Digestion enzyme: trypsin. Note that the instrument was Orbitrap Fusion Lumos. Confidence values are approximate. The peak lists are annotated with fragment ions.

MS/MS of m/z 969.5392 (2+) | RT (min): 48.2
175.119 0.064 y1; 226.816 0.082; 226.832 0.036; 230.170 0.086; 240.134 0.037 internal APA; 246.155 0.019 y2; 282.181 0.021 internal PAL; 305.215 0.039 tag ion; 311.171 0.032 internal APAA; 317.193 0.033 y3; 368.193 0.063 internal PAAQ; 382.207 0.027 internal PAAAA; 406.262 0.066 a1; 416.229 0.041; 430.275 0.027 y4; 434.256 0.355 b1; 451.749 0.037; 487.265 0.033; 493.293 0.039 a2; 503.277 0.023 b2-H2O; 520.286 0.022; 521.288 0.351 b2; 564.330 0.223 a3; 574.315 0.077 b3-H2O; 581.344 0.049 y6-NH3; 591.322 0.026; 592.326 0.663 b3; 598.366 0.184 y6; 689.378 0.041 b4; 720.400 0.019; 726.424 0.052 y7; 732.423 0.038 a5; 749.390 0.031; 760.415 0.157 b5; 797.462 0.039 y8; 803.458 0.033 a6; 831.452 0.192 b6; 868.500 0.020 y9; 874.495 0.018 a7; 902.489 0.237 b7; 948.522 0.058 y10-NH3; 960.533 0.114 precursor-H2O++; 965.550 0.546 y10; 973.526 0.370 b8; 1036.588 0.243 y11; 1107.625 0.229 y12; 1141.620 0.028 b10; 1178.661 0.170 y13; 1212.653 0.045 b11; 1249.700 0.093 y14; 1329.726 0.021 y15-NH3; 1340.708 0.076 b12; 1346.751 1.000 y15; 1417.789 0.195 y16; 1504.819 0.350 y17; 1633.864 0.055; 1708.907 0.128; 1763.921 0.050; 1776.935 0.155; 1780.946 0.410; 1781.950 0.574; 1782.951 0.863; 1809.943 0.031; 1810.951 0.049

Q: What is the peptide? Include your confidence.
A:
1. [TMTpro]-ESAPAAAAPAAQPALAAR	high, 99%